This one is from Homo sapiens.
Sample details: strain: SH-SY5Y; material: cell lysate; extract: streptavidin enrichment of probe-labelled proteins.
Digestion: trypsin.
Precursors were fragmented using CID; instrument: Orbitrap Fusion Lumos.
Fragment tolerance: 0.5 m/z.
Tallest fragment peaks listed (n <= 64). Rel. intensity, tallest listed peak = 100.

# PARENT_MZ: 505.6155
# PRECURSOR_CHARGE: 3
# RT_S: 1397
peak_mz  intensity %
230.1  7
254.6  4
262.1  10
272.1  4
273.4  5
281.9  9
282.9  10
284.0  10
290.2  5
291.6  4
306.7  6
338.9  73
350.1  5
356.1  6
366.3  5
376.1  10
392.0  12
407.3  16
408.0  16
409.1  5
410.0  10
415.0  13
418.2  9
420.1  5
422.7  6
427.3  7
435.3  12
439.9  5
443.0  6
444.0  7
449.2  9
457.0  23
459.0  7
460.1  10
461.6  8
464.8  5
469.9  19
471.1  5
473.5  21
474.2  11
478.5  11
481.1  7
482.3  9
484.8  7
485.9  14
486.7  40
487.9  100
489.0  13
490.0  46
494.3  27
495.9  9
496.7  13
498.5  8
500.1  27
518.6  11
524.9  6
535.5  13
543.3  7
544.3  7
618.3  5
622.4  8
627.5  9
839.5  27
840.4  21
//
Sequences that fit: {"NM(+15.99)GK(+229.16)PAQPALSR": 0.90}
Mods: oxidation on M2 and a TMT 6/10/11-plex tag on K4
Molecular formula: C61[13C]4H112N19[15N]O19S
Calculated monoisotopic mass: 1513.8238 Da
Precursor error: +0.6 ppm
Cleavages seen: 4 of 11
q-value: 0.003
Order not shown by the fragments: N1-K4, P5-A6, A9-R12
Marked peaks:
* 338.9 = b4(2+)
* 486.7 = b7(2+)
* 839.5 = y8
* 535.5 = b8(2+)
* 262.1 = y2 or b2
* 627.5 = b10(2+) or y10(2+)
* 543.3 = y5
* 422.7 = b6(2+)